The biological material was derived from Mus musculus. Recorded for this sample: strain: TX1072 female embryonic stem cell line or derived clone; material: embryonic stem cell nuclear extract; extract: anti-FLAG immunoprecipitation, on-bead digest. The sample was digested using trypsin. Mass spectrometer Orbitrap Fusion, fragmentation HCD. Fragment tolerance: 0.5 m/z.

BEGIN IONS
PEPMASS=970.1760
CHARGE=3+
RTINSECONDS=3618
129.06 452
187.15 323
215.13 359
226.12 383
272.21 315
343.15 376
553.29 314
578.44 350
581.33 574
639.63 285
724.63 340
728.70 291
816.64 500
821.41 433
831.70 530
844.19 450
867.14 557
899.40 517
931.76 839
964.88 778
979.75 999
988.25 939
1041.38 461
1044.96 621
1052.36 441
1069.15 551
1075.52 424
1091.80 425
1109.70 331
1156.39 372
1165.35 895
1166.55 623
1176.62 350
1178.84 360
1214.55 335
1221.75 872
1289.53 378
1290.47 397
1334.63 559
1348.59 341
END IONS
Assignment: TLATGHPKKPDMPNMLEILKDMNSVK
Confidence in the match: 0.90
Chemical formula: C126H214N34O38S3
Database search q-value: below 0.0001
From protein: Mitochondrial fission regulator 1 (Mtfr1, Q99MB2)
Measured neutral mass: 2907.506 Da
Ions assigned:
y1-H2O+: 129.06
a2+: 187.15
b2+: 215.13
y5+: 578.44
b6+: 581.33
b12++: 639.63
y14++: 816.64
y7+: 821.41
b16++: 867.14
b17++: 931.76
b18++ or y17++: 988.25
b19++: 1044.96
y18++: 1052.36
y10+: 1176.62
y11+: 1289.53